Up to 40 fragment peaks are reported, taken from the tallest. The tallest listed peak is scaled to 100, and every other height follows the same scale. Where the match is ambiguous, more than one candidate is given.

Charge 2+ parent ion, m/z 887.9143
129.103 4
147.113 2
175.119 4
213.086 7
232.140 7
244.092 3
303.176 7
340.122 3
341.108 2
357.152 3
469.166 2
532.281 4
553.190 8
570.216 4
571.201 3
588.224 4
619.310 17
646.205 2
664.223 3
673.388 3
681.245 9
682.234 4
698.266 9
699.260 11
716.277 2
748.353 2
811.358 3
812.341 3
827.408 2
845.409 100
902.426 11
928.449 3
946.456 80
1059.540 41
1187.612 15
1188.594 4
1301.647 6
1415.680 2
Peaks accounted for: 175.119 y1 +R | 232.140 y2 +G | 303.176 y3 +A | 532.281 y6 +GAT | 619.310 y7 +S | 748.353 y8 +E | 845.409 y9 +P | 946.456 y10 +T | 1059.540 y11 +I | 1187.612 y12 +Q | 1301.647 y13 +N | 1415.680 y14 +N | 588.224 b5 | 716.277 b6 +Q | 827.408 y9-18 | 928.449 y10-18 | 213.086 b2-18 | 570.216 b5-18 | 571.201 b5-17 | 698.266 b6-18 | 699.260 b6-17 | 811.358 b7-18 | 812.341 b7-17 | 244.092 internal EN | 357.152 internal NNQ
Call: ETENNQITPESGATAGR (prob. 0.99)
Modified residues: none
Molecular formula: C70H115N23O31
Monoisotopic mass: 1773.8129 Da
Bond coverage: 12 of 16
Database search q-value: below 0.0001
Order taken from the database: E1-E3, G12-T14

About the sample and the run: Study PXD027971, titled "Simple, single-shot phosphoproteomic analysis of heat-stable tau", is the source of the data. Organisms in this study: Macaca mulatta and Rattus norvegicus. Conditions of this sample: material: dorsolateral prefrontal cortex; time: 25.3 years of age; age group: aged; extract: heat-stable fraction, total lysate (unenriched). Cleaved with trypsin. Mass spectrometer used: Q Exactive.